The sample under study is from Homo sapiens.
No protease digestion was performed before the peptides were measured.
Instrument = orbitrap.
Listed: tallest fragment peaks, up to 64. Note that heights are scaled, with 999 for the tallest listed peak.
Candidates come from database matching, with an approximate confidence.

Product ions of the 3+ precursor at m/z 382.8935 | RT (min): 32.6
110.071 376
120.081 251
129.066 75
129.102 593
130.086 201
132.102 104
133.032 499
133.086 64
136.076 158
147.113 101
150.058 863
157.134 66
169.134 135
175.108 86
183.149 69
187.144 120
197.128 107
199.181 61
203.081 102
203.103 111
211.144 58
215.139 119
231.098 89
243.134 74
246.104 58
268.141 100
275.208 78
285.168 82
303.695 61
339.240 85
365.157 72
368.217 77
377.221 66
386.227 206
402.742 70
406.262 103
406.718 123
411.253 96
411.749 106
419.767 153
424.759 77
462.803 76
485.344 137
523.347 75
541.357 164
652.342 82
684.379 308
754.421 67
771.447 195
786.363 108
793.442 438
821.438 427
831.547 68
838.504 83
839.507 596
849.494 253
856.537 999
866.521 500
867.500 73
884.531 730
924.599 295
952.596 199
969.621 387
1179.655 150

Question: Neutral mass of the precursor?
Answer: It comes to 1145.659 Da, via (m/z − 1.00728) × 3.

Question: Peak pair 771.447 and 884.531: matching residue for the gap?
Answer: Subtraction gives 113.084, which matches the residue mass of leucine or isoleucine (L/I) (113.084).

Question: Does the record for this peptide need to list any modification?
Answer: No, there is none to report.

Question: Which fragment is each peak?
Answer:
  150.058 y1 +M
  285.168 b2 +QR
  541.357 b4 +KK
  771.447 b6 +TE
  386.227 b6++
  884.531 b7 +L
  268.141 b2-NH3
  523.347 b4-H2O
  754.421 b6-NH3
  866.521 b7-H2O
  867.500 b7-NH3
  856.537 a7
  377.221 precursor-NH3+++

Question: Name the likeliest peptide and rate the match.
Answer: QRKKTELIM
Reliability: 0.99